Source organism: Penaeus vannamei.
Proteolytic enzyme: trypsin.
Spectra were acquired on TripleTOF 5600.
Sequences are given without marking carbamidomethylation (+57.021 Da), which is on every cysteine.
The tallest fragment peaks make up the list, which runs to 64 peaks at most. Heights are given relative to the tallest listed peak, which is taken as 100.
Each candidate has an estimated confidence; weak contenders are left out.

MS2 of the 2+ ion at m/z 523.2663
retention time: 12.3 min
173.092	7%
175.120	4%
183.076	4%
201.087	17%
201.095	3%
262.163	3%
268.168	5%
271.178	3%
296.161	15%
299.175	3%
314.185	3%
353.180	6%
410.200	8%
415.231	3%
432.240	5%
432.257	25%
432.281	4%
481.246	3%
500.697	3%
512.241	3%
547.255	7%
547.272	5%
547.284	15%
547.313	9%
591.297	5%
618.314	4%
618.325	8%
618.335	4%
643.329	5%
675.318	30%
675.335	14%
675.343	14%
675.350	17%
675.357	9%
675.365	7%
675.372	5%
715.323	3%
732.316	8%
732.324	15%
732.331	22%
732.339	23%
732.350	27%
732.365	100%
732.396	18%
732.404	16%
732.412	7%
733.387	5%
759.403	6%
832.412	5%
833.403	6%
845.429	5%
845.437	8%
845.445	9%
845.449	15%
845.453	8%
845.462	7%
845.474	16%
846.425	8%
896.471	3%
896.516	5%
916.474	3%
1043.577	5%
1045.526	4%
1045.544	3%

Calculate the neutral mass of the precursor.
Mass (neutral) 1044.518 Da, computed as (m/z − 1.00728) × 2.

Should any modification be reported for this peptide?
Negative.

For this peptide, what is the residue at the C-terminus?
Arginine (R).

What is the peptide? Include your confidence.
  EALGGADSGLR (almost certain)

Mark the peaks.
173.092 [a2], 175.120 [y1], 183.076 [b2-H2O], 201.087 [b2], 271.178 [y2-NH3], 296.161 [b3-H2O], 299.175 [internal ALGG], 353.180 [b4-H2O], 410.200 [b5-H2O], 415.231 [y4-NH3], 432.257 [y4], 481.246 [b6-H2O], 547.284 [y5], 618.325 [y6], 675.343 [y7], 732.365 [y8], 845.449 [y9], 1045.526 [prec]

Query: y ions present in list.
y1, y4, y5, y6, y7, y8 and y9.

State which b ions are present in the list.
b2.

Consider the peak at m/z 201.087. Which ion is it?
m/z: 201.087 | Ion: b2 | Description: the first 2 residues (EA), charge 1+

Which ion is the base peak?
Assignment for m/z 732.365: y8, i.e. the last 8 residues (GGADSGLR), charge 1+.